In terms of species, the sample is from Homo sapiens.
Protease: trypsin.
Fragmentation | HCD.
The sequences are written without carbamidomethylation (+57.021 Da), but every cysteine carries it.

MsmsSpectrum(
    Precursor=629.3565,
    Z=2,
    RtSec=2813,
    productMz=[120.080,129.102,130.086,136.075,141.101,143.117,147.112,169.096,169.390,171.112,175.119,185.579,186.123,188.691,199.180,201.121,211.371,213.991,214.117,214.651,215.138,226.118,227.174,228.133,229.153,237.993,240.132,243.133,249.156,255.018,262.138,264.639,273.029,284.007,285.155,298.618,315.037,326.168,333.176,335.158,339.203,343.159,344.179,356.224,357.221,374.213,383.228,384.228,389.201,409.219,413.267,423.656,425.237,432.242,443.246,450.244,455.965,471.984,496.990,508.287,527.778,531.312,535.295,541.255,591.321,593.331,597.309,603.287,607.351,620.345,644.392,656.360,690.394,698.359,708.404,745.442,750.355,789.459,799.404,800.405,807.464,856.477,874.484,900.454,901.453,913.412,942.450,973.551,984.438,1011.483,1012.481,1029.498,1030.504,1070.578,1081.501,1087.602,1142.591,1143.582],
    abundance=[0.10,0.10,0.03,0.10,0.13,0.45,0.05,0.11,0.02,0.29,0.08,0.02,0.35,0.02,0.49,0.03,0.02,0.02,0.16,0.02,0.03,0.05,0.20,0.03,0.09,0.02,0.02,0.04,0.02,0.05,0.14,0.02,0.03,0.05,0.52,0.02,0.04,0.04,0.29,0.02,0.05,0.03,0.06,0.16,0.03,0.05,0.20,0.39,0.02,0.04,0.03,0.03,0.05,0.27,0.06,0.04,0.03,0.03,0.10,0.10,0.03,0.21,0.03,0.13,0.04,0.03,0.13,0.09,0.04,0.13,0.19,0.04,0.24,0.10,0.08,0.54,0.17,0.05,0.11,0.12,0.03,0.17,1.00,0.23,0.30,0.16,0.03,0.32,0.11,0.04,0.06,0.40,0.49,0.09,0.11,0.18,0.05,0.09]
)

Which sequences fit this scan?
GLNVETLVVADK (prob. 0.99)

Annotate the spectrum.
y1-18 = 129.102; y1-17 = 130.086; a2 = 143.117; y1 = 147.112; b2 = 171.112; NV-28 internal = 186.123; NV internal = 214.117; TL internal = 215.138; LN internal = 228.133; y2 = 262.138; b3 = 285.155; ETL-18 internal = 326.168; y3 = 333.176; NVE internal = 343.159; ETL internal = 344.179; y4 = 432.242; VETL internal = 443.246; y5 = 531.312; y10-18^2 = 535.295; prec-18^2 = 620.345; y6 = 644.392; y7 = 745.442; y8-18 = 856.477; y8 = 874.484; y9 = 973.551; y10-17 = 1070.578; y10 = 1087.602

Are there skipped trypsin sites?
None were missed.